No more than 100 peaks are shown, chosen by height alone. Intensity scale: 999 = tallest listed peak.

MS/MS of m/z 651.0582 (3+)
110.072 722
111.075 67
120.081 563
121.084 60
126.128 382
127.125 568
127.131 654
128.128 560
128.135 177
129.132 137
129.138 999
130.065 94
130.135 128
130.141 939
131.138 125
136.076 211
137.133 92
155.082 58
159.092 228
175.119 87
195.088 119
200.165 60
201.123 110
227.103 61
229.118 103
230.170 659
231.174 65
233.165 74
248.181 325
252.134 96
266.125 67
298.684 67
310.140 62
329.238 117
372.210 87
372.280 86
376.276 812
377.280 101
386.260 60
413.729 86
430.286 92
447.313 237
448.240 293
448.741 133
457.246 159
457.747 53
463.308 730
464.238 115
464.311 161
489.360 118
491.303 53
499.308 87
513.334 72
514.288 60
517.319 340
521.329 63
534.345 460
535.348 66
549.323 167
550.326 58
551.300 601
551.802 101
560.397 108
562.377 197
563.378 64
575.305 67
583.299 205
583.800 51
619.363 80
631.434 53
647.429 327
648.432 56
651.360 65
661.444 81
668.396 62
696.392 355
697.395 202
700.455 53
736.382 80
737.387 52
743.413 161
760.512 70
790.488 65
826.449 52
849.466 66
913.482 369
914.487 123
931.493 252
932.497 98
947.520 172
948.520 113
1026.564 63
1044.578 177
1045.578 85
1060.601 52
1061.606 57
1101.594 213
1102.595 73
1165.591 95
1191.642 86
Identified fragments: 376.276 y1+, 463.308 y2+, 534.345 y3+, 647.429 y4+, 760.512 y5+, 430.286 b2+, 517.319 b3+, 743.413 b5+, 931.493 b7+, 1044.578 b8+, 1191.642 b9+, 499.308 b3-H2O+, 826.449 b6-H2O+, 913.482 b7-H2O+, 1026.564 b8-H2O+, 120.081 imm(F), 230.170 whole tag, 126.128 tag reporter, 127.125 tag reporter, 127.131 tag reporter, 128.128 tag reporter, 128.135 tag reporter, 129.132 tag reporter, 129.138 tag reporter, 130.135 tag reporter, 130.141 tag reporter, 131.138 tag reporter, 121.084 imm(F) 13C, 231.174 whole tag 13C, 377.280 y1+ 13C, 464.311 y2+ 13C, 535.348 y3+ 13C, 648.432 y4+ 13C, 914.487 b7-H2O+ 13C, 932.497 b7+ 13C, 1045.578 b8+ 13C
Likeliest peptide: (+229.16)-SLSPETSLFIIASK(+229.16)
Probability: 0.99
Mods: a TMT 6/10/11-plex tag on the N-terminus and a TMT 6/10/11-plex tag on K14; Molecular formula: C84[13C]8H153N17[15N]2O26; Monoisotopic mass: 1950.1443 Da; Explained intensity: 57%

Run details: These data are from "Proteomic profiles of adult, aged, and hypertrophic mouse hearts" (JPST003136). Taxon: Mus musculus. Recorded for this sample: strain: C57BL/6J; material: heart left ventricle. Proteolytic enzyme: trypsin. Recorded with HCD fragmentation (instrument: Q Exactive).